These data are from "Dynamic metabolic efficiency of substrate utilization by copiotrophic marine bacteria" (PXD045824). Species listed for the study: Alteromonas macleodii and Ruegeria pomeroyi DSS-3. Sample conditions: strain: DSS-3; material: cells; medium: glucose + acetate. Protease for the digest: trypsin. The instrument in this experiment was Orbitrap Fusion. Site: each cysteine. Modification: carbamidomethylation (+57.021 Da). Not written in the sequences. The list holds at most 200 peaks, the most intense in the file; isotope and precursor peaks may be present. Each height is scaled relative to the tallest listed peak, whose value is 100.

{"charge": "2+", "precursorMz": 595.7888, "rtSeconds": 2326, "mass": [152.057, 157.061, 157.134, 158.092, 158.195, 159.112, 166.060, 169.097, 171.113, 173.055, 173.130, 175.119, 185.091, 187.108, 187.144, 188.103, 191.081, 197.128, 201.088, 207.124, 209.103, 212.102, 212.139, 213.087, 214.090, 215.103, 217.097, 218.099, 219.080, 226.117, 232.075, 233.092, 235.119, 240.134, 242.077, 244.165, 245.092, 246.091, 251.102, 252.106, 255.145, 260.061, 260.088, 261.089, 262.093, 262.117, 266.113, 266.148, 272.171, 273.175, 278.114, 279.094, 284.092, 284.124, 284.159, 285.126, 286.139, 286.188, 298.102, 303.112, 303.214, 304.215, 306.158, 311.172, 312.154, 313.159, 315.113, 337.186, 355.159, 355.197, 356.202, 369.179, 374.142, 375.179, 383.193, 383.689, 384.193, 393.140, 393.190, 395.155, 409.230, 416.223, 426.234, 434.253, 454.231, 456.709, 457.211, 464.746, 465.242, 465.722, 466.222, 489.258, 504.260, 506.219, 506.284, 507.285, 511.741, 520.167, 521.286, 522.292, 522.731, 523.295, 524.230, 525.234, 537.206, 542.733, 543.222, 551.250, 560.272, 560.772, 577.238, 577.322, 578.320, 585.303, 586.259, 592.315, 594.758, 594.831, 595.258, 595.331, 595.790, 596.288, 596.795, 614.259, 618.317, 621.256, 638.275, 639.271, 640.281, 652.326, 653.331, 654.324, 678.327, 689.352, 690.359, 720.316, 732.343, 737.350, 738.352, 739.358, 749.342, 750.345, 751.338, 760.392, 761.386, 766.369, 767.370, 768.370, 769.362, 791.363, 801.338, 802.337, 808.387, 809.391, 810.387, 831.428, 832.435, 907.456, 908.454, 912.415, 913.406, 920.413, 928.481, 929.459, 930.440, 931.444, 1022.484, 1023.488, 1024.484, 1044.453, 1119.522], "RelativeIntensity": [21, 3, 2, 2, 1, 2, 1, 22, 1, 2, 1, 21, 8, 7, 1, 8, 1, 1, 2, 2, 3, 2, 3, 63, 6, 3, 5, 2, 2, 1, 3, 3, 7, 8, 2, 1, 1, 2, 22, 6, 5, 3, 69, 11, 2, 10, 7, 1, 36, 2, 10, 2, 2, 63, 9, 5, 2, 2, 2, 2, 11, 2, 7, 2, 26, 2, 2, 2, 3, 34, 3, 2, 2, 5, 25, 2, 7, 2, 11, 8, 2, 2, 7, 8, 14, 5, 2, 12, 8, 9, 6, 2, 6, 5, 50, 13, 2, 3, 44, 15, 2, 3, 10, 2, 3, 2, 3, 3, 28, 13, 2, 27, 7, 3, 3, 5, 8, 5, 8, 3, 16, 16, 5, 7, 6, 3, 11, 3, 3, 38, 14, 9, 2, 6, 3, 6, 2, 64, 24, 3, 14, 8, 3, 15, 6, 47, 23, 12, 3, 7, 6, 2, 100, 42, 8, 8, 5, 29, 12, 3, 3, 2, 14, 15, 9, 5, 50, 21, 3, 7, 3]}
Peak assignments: 808.387 y7; 737.350 y6; 213.087 int(PD); 284.124 b3; 506.284 y4; 1022.484 y9; 809.391 y7 isotope; 272.171 y2; 355.197 a4; 907.456 y8; 560.272 y10++; 577.322 y5; 312.154 int(PDV); 383.193 b4; 738.352 y6 isotope; 169.097 b2; 175.119 y1; 1023.488 y9 isotope; 595.790 precursor++; 596.288 precursor++ isotope; 454.231 b5; 560.772 y10++ isotope; 507.285 y4 isotope; 908.454 y8 isotope; 185.091 int(PD-CO); 810.387 y7 2nd isotope; 187.108 int(DV-CO); 235.119 int(PH); 266.113 b3-H2O; 426.234 a5; 578.320 y5 isotope; 614.259 b6; 306.158 int(APH); 791.363 y7-NH3; 384.193 b4 isotope; 214.090 int(PD) isotope; 285.126 b3 isotope; 596.795 precursor++ 2nd isotope; 255.145 y2-NH3; 1024.484 y9 2nd isotope; 356.202 a4 isotope; 215.103 int(DV); 739.358 y6 2nd isotope; 543.222 int(PDVAC); 232.075 int(AC); 489.258 y4-NH3; 511.741 y9++; 158.092 y1-NH3; 409.230 y3; 303.112 int(ACA); 369.179 y6++; 313.159 int(PDV) isotope; 273.175 y2 isotope; 207.124 int(PH-CO); 286.139 int(DVA); 171.113 int(VA)
Putative peptide: APDVACAPHPR - 0.99
Modifications: only the fixed ones; Chemical formula: C50H79N17O15S; Matched intensity: 54%; Bond coverage: 10 of 10; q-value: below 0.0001; From protein: Benzoate-coenzyme A ligase, putative (SPO2069, Q5LRQ6); Protein positions: 125-135; Precursor neutral mass: 1189.563 Da; Residues the ladder does not order: none
Probable second peptide in the scan: FNPAAAGEEKR, 2+, precursor 595.30. Ions: 262.117 b2; 303.214 y2; 618.317 y5; 689.352 y6; 760.392 y7; 831.428 y8; 928.481 y9